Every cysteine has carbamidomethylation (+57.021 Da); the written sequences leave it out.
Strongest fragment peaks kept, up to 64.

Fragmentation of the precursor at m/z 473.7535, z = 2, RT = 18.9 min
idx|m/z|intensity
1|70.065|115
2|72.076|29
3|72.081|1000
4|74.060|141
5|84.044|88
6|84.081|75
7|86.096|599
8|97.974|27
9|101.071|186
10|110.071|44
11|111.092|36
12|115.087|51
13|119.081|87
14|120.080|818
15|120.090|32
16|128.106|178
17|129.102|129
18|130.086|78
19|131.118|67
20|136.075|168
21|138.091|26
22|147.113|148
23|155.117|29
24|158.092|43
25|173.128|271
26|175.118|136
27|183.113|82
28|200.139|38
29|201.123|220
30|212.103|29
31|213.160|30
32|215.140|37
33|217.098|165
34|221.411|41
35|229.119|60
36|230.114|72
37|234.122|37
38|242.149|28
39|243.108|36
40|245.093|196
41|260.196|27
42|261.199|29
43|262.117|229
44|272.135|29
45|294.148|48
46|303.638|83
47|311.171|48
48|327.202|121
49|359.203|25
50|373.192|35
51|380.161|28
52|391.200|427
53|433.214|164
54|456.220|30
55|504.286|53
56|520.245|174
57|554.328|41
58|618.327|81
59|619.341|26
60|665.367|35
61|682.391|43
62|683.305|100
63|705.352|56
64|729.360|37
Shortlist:
1. VTQNLPM[+15.9949]K	99%
Modified residues: oxidation on M7
Formula: C40H71N11O13S
Protein match: Heterogeneous nuclear ribonucleoprotein U-like protein 2 (HNRNPUL2, Q1KMD3)
Residues the ladder does not order: V1-T2
Ion assignments: imm V = 72.081, imm L/I = 86.096, y3 = 391.200, a2 = 173.128, b2 = 201.123, PM[+15.9949] internal = 245.093, imm Q = 101.071, y1 = 147.113, imm T = 74.060, y1-H2O = 129.102, y3-CH4SO = 327.202, imm P = 70.065, imm Q-NH3 = 84.044, b2-H2O = 183.113, y5 = 618.327, y1-NH3 = 130.086, imm K-NH3 = 84.081, TQ internal = 230.114, y4 = 504.286, y2 = 294.148, b3-H2O = 311.171, y6-CH4SO = 682.391, y5-CH4SO = 554.328, y6-NH3 = 729.360, QN internal = 243.108, y3-H2O = 373.192, TQ-H2O internal = 212.103

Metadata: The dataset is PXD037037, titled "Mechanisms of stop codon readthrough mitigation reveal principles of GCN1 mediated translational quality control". The study covers Caenorhabditis elegans and Homo sapiens. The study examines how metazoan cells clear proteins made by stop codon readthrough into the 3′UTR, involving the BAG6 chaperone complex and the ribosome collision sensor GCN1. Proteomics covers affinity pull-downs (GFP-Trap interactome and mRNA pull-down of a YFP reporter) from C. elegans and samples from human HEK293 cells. Protease used: trypsin. Setup: Q Exactive HF, HCD.